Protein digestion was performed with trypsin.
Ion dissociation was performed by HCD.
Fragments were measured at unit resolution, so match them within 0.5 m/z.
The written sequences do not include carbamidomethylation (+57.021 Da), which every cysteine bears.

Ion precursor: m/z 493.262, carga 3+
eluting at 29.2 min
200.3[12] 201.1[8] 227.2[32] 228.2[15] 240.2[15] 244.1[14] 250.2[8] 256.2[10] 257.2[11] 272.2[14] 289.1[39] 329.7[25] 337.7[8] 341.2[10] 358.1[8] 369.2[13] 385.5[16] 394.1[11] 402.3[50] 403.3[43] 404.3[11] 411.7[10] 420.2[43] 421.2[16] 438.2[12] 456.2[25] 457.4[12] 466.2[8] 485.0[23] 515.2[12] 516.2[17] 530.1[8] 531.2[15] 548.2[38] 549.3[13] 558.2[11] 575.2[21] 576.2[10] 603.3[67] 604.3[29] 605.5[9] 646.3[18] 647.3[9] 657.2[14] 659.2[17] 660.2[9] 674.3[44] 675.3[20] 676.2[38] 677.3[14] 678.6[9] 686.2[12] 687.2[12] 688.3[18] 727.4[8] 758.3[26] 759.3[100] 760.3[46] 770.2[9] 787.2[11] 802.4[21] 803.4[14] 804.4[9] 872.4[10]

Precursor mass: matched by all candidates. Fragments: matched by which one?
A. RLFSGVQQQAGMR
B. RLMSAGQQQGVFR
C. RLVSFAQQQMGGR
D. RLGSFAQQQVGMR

Option C.

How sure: 99%
Fragment ions:
ion	m/z
y3	289.1
b6++	337.7
a3	341.2
b3	369.2
y4	420.2
y4 iso1	421.2
b4-H2O or y8++	438.2
b4	456.2
b8++	466.2
y5-NH3	531.2
y5	548.2
y5 iso1	549.3
b5	603.3
b5 iso1	604.3
b6	674.3
b6 iso1	675.3
y6	676.2
y6 iso1	677.3
b7	802.4
b7 iso1	803.4